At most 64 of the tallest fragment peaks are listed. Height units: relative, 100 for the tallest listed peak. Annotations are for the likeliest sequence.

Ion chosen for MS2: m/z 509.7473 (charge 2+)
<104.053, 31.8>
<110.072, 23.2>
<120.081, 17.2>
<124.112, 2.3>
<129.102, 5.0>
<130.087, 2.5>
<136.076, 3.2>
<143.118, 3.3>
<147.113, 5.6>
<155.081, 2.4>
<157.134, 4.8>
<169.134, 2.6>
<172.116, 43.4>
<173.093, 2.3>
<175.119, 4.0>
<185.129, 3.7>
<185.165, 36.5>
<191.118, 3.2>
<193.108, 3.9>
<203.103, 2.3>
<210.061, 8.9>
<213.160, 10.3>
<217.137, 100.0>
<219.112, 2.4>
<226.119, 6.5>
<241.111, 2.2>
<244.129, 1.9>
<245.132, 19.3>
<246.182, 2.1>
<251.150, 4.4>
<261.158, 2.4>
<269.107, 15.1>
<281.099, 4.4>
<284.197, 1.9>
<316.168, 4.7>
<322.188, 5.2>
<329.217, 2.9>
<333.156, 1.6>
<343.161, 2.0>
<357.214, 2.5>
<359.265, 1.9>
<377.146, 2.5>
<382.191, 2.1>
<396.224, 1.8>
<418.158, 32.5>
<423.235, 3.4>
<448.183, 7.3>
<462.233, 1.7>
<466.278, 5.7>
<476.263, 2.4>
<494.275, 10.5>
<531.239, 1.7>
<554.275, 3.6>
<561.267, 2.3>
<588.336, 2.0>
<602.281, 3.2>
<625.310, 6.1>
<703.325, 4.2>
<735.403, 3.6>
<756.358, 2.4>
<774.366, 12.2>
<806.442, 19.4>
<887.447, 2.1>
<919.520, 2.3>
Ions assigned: 281.099 is y2; 418.158 is y3; 531.239 is y4; 602.281 is y5; 703.325 is y6; 774.366 is y7; 887.447 is y8; 245.132 is b2; 316.168 is b3; 343.161 is y6-H2O(2+); 756.358 is y7-H2O; 217.137 is a2; 155.081 is internal AT-H2O; 157.134 is internal LA-CO; 173.093 is internal AT; 185.129 is internal LA; 226.119 is internal ATA-H2O; 241.111 is internal HM-CO; 244.129 is internal ATA; 251.150 is internal IH; 269.107 is internal HM; 322.188 is internal AIH; 357.214 is internal LATA; 382.191 is internal IHM; 423.235 is internal TAIH; 104.053 is imm(M); 110.072 is imm(H)
Proposed peptide: MLATAIHMM
Reliability: 99%
Molecular formula: C43H75N11O11S3
Explained intensity: 56%
Backbone bonds with an ion: 7 of 8
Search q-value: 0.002
Protein: Trehalose-6-phosphate hydrolase (treA, P39795)
Precursor neutral mass: 1017.480 Da
Specificity: one end was not made by the enzyme
Stretches of unproven order: none

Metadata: The sample material stems from Bacillus subtilis subsp. subtilis str. 168. Sample conditions: strain: 168. Digest: trypsin. The instrument was Q Exactive.